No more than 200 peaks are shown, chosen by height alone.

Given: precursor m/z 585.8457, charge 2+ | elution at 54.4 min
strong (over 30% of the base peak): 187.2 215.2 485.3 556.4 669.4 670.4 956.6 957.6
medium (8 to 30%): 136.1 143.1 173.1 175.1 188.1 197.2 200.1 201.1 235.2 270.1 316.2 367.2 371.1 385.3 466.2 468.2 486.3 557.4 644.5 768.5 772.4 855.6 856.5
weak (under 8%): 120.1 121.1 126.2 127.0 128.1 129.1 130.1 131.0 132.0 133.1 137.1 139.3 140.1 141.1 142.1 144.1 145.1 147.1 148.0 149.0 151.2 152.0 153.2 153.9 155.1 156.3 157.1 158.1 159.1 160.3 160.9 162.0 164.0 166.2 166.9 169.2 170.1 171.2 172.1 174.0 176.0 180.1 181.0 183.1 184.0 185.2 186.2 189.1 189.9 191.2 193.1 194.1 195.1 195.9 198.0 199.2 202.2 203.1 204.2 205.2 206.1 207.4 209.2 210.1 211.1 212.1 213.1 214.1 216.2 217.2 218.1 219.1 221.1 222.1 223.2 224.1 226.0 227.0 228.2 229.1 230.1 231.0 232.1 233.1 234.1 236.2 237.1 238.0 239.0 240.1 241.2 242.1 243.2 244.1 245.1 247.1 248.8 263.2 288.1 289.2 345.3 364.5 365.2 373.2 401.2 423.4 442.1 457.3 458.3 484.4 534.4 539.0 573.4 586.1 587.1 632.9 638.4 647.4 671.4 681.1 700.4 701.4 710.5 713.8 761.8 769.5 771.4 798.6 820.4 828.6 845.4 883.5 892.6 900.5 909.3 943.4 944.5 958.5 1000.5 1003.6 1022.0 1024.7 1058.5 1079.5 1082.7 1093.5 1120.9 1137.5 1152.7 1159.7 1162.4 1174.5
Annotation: 175.1 y1+ | 289.2 y3+ | 485.3 y5+ | 556.4 y6+ | 669.4 y7+ | 768.5 y8+ | 855.6 y9+ | 956.6 y10+ | 215.2 b2+ | 316.2 b3+ | 157.1 y1-H2O+ | 371.1 y4-NH3+ | 197.2 b2-H2O+ | 484.4 b5-H2O+ | 187.2 a2+ | 288.1 a3+ | 486.3 y5+ isotope | 557.4 y6+ isotope | 670.4 y7+ isotope | 769.5 y8+ isotope | 856.5 y9+ isotope | 957.6 y10+ isotope
Match: TITSVLAPVGGR [confident]
Monoisotopic mass: 1169.6768 Da; Cleavages seen: 8 of 11; From protein: Beta-glucoside-specific EII permease (MSMEG_2117, A0QU87); Protein's organism: Mycolicibacterium smegmatis; Order not shown by the fragments: T1-I2, P8-V9

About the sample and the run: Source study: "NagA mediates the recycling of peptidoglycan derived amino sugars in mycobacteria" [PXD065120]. Material from Mycolicibacterium smegmatis was analysed. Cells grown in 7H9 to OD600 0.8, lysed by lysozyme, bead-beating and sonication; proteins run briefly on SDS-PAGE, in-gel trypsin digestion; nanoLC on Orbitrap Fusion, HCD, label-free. Sample details: material: whole cells; medium: Middlebrook 7H9; time: mid-exponential phase (OD600 0.8); genotype: nagA deletion mutant. The digesting enzyme was trypsin. Spectra were acquired on Orbitrap Fusion. The fragment scans are low resolution (about ±0.5 m/z).